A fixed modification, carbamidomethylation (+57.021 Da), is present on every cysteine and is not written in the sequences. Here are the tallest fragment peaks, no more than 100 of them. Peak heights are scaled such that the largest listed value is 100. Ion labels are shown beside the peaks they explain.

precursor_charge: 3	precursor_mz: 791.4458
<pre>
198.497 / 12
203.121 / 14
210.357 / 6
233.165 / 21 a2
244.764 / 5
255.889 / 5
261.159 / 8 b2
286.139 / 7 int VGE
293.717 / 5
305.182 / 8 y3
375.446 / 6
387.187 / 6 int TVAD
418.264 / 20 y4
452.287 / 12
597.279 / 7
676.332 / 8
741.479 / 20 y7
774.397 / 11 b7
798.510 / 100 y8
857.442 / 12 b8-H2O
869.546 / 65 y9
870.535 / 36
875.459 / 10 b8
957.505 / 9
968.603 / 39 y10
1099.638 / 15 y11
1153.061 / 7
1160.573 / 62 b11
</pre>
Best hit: FLVGEEVTVADIMVAGPLILASK
Confidence: near certain, 99%
Close rivals: none found
Formula: C109H182N24O32S; Theoretical neutral mass: 2371.3073 Da; Share of listed intensity explained: 76%; Backbone bonds with an ion: 11 of 22; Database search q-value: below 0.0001; From protein: Glutathione S-transferase (SMACR_07466, A0A8S8ZD03); Residues: 160-182; Observed mass: 2371.316 Da; Order taken from the database: F1-L2, V3-V7, V9-D11, P17-I19, A21-K23

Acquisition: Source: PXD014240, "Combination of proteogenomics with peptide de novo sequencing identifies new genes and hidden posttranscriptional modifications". Species: Sordaria macrospora. Conditions of this sample: strain: R19027 (wild type); genotype: wild type; genome: PRJNA391581; material: mycelium; time: 7 days; medium: BMM liquid medium; method: trypsin digestion, pH 8. Protein cleavage by trypsin.